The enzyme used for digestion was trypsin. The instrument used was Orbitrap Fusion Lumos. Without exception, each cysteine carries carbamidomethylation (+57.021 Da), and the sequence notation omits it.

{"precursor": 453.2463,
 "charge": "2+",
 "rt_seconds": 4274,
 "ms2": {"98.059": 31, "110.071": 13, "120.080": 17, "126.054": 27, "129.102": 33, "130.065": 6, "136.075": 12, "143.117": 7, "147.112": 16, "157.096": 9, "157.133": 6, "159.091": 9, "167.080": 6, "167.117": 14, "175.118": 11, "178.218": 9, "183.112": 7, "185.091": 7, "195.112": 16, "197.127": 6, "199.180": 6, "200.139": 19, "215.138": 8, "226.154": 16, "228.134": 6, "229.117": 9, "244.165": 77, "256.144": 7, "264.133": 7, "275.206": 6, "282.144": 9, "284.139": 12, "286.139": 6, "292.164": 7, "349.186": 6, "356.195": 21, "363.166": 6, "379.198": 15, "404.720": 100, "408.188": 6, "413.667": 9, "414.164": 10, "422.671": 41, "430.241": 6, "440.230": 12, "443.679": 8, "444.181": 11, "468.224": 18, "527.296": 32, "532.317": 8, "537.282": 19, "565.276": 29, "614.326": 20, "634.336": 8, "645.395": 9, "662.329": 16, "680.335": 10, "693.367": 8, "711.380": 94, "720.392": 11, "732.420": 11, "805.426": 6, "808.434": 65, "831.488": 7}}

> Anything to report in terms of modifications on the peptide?
Negative.

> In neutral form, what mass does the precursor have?
It is 904.478 Da, since (m/z − 1.00728) × 2 gives that value.

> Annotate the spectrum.
y1-H2O (129.102), y1 (147.112), PS-CO internal (157.096), W immonium (159.091), PS-H2O internal (167.080), a2 (167.117), PS internal (185.091), b2 (195.112), y2-H2O (226.154), y2 (244.165), PW-CO internal (256.144), PPS-H2O internal (264.133), PPS internal (282.144), PW internal (284.139), b3 (292.164), y6^2 (356.195), b4 (379.198), y7^2 (404.720), y3 (430.241), PSPW internal (468.224), y4 (527.296), PPSPW internal (565.276), y5 (614.326), a6 (634.336), b6 (662.329), y6-H2O (693.367), y6 (711.380), y7 (808.434)

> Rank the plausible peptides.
{"PPPSPWPK": 0.99}

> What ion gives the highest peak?
m/z 404.720 is labelled y7^2, which refers to the last 7 residues (PPSPWPK), charge 2+.

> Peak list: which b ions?
b2, b3, b4 and b6.